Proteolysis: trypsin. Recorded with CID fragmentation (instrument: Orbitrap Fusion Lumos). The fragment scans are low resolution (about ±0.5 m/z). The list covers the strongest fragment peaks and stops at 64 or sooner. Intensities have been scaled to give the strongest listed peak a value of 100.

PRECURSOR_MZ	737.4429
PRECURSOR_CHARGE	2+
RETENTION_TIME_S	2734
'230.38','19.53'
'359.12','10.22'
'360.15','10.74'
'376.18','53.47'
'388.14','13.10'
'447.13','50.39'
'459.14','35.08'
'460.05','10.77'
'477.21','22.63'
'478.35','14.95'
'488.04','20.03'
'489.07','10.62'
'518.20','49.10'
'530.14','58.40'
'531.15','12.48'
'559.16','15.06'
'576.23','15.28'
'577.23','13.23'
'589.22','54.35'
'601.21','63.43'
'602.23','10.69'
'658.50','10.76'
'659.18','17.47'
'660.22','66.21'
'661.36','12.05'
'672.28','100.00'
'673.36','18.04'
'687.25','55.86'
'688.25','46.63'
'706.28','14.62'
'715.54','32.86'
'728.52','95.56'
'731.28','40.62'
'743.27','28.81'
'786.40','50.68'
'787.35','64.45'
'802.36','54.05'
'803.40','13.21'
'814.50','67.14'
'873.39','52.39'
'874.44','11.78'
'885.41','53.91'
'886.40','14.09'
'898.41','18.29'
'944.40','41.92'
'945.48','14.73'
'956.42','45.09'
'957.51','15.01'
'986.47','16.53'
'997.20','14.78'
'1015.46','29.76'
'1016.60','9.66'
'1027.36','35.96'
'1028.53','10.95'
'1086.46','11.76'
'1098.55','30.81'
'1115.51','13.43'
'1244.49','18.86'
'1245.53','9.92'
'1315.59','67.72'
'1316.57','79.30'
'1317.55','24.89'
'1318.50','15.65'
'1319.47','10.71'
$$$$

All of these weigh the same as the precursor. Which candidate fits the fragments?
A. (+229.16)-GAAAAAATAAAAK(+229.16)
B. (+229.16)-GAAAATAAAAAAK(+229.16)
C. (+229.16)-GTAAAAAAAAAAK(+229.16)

C - (+229.16)-GTAAAAAAAAAAK(+229.16).

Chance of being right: 99%
Labelled peaks: {"672.28": "b6", "728.52": "prec-H2O^2", "660.22": "y5", "601.21": "b5", "530.14": "b4", "589.22": "y4", "802.36": "y7", "885.41": "b9", "376.18": "y1", "873.39": "y8", "447.13": "y2", "518.20": "y3", "956.42": "b10", "944.40": "y9", "731.28": "y6", "1027.36": "b11", "459.14": "b3", "1098.55": "b12", "1015.46": "y10", "743.27": "b7", "673.36": "b6 isotope", "957.51": "b10 isotope", "945.48": "y9 isotope", "886.40": "b9 isotope", "803.40": "y7 isotope", "388.14": "b2", "531.15": "b4 isotope", "661.36": "y5 isotope", "874.44": "y8 isotope", "1086.46": "y11", "1028.53": "b11 isotope", "460.05": "b3 isotope", "360.15": "a2", "602.23": "b5 isotope", "359.12": "y1-NH3", "1016.60": "y10 isotope"}